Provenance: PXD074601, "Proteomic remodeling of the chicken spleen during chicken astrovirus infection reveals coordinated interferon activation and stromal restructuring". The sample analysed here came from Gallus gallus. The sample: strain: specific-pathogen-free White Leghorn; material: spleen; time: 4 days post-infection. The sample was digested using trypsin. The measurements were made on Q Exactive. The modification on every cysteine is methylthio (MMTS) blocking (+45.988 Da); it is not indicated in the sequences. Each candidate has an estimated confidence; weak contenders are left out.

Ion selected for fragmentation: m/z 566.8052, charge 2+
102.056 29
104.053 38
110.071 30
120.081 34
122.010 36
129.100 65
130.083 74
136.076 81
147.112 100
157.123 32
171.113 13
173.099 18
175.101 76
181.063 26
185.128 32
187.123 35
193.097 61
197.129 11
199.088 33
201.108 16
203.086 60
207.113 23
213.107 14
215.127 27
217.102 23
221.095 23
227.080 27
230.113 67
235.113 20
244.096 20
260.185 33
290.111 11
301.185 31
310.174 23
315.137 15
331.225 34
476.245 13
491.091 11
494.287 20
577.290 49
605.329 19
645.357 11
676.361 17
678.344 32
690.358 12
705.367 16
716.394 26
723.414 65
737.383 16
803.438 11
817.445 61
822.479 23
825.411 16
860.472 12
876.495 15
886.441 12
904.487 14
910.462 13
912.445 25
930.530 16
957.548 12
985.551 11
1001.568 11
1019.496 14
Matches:
  MAITAENLAAK | 99%
Modifications: none; Monoisotopic mass: 1131.5958 Da; Precursor error: +0.0 ppm; Neutral mass: 1131.596 Da; Specificity: one end was not made by the enzyme
Peak assignments: 147.112 = y_1, 817.445 = y_8, 203.086 = b_2, 104.053 = Imm-M, 102.056 = Imm-E, 716.394 = y_7, 930.530 = y_9, 645.357 = y_6, 1001.568 = y_10